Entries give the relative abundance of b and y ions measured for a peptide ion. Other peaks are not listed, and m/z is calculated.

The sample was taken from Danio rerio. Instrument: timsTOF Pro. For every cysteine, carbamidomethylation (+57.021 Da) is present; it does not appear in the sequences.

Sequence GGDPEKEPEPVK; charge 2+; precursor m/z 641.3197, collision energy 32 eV
246.1812[18] [y(2)]
327.1299[13] [b(4)]
343.2340[87] [y(3)]
456.1725[35] [b(5)]
472.2766[21] [y(4)]
569.3293[100] [y(5)]
584.2675[30] [b(6)]
698.3719[7] [y(6)]
713.3101[98] [b(7)]
810.3629[20] [b(8)]
826.4669[23] [y(7)]
939.4054[50] [b(9)]
955.5095[15] [y(8)]
1052.5623[28] [y(9)]
1135.5266[24] [b(11)]

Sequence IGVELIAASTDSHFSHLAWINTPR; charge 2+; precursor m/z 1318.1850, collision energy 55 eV
272.1717[43] [y(2)]
373.2194[47] [y(3)]
399.2238[100] [b(4)]
487.2623[65] [y(4)]
512.3079[17] [b(5)]
600.3464[68] [y(5)]
625.3920[75] [b(6)]
696.4291[62] [b(7)]
767.4662[18] [b(8)]
786.4257[35] [y(6)]
854.4982[83] [b(9)]
857.4628[42] [y(7)]
970.5469[73] [y(8)]
1070.5729[48] [b(11)]
1107.6058[15] [y(9)]

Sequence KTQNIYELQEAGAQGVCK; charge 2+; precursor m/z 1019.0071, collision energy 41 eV
230.1499[6] [b(2)]
307.1435[90] [y(2)]
358.2085[32] [b(3)]
406.2119[31] [y(3)]
463.2333[70] [y(4)]
472.2514[15] [b(4)]
585.3355[72] [b(5)]
591.2919[52] [y(5)]
662.3290[39] [y(6)]
719.3505[100] [y(7)]
748.3988[49] [b(6)]
790.3876[81] [y(8)]
877.4414[68] [b(7)]
919.4302[84] [y(9)]
990.5255[74] [b(8)]
1047.4888[56] [y(10)]
1118.5841[31] [b(9)]
1160.5729[37] [y(11)]
1247.6266[30] [b(10)]
1289.6155[44] [y(12)]
1318.6638[12] [b(11)]
1446.7223[10] [b(13)]
1452.6787[19] [y(13)]
1565.7628[26] [y(14)]
1574.7809[5] [b(14)]
1679.8058[11] [y(15)]

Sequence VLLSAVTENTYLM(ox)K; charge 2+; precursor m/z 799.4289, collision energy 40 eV
294.1482[43] [y(2)]
326.2438[34] [b(3)]
407.2323[57] [y(3)]
413.2758[43] [b(4)]
484.3130[34] [b(5)]
570.2956[13] [y(4)]
583.3813[50] [b(6)]
671.3433[40] [y(5)]
684.4291[73] [b(7)]
785.3862[13] [y(6)]
914.4288[100] [y(7)]
927.5146[27] [b(9)]
1015.4765[27] [y(8)]
1114.5449[16] [y(9)]
1185.5820[74] [y(10)]
1272.6140[16] [y(11)]
1385.6981[27] [y(12)]

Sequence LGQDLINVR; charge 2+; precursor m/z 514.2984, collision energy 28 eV
388.2303[100] [y(3)]
414.1983[44] [b(4)]
501.3144[77] [y(4)]
614.3984[26] [y(5)]
729.4254[35] [y(6)]
857.4839[16] [y(7)]
914.5054[52] [y(8)]